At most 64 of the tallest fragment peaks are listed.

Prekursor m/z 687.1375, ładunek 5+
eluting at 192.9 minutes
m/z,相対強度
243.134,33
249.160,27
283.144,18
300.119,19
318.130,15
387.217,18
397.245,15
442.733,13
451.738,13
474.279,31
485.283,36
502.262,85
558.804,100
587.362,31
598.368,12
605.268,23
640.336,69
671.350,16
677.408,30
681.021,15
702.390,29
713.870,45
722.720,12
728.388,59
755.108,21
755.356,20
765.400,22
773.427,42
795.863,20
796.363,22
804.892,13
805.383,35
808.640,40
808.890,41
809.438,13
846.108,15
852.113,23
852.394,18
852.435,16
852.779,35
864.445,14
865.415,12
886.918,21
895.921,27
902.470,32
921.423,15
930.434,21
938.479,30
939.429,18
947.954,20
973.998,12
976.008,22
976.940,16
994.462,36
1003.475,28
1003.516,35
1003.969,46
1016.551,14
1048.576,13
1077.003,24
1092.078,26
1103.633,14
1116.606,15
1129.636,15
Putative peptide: SITLHDTATC(nem)GLHDLSSQFYLTEADIGKNR
Chance of being right: 0.90
Mods: N-ethylmaleimide on C10; Error: +1.4 ppm; Cleavages seen: 11 of 29; Organism: Drosophila melanogaster; Observed mass: 3430.651 Da
Identified fragments: 558.804 y10^2+ | 502.262 y9^2+ | 640.336 y11^2+ | 1003.969 b18^2+ 13C | 713.870 y12^2+ | 773.427 y7 | 994.462 b18-H2O^2+ | 1003.516 y9 | 902.470 y8 | 474.279 y4 | 587.362 y5 | 702.390 y6 | 1003.475 b18^2+ | 895.921 b16^2+ | 1077.003 b19^2+ | 796.363 b14^2+ 13C | 930.434 b17-H2O^2+ | 886.918 b16-H2O^2+ | 795.863 b14^2+ | 387.217 y7^2+ | 397.245 b4-H2O | 1116.606 y10 | 442.733 y8-H2O^2+ | 451.738 y8^2+

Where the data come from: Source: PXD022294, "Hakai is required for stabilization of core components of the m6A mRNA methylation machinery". The sample analysed here came from Drosophila melanogaster. Conditions of this sample: strain: S2R+; material: cells; genotype: control knockdown (lacZ dsRNA). Enzyme used for proteolysis: trypsin. The spectra come from Q Exactive Plus, and fragmentation was by HCD.